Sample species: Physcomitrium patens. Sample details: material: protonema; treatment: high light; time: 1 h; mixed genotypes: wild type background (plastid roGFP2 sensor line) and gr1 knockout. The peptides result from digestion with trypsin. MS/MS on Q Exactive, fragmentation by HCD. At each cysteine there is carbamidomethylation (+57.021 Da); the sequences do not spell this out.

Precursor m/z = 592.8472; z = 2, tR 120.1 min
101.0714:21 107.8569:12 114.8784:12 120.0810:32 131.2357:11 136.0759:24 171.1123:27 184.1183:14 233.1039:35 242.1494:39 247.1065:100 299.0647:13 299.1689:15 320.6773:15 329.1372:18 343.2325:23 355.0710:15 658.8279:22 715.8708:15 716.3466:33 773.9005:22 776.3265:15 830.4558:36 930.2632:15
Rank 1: IGAISTEGLPVK
Certainty: fairly high
Molecular formula: C53H93N13O17; Calculated monoisotopic mass: 1183.6812 Da; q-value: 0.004; Taxon: Physcomitrium patens; Order taken from the database: I1-G2, S5-L9, P10-K12
Peaks accounted for: 171.11 (b2); 242.15 (b3); 343.23 (y3); 830.46 (y8)